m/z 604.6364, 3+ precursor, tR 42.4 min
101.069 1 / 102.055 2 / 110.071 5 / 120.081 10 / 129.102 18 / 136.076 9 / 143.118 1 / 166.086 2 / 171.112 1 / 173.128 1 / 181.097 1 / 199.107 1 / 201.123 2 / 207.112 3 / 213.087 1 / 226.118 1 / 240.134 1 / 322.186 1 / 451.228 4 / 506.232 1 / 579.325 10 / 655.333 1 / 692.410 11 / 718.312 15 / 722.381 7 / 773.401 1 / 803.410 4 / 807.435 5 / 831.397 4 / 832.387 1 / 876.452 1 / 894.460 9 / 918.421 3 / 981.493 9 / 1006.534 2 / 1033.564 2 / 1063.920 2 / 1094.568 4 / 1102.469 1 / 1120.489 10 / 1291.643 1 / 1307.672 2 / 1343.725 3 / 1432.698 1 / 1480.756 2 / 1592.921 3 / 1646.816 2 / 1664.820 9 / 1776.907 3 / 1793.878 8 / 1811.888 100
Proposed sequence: YGREPDLSSDIKERF
ID confidence: 99%
Modifications: none | Chemical formula: C79H122N22O27 | Error: +1.3 ppm | Share of listed intensity explained: 70% | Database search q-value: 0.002 | Observed mass: 1810.887 Da
Labelled peaks:
102.055: imm E
120.081: imm F
136.076: imm Y
166.086: y1+
226.118: y3++
322.186: y2+
451.228: y3+
506.232: b4+
579.325: y4+
692.410: y5+
718.312: b6+
807.435: y6+
831.397: b7+
876.452: y7-H2O+
894.460: y7+
918.421: b8+
981.493: y8+
1094.568: y9+
1102.469: b10-H2O+
1120.489: b10+
1646.816: b14+
1811.888: prec+

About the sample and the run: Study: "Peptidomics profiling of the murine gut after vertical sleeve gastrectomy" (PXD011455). Source species: Mus musculus. Sample details: extract: 80% acetonitrile supernatant, HLB solid phase extraction, reduced and alkylated peptides. Measurement was carried out with no protease digestion. Acquisition was done on Q Exactive.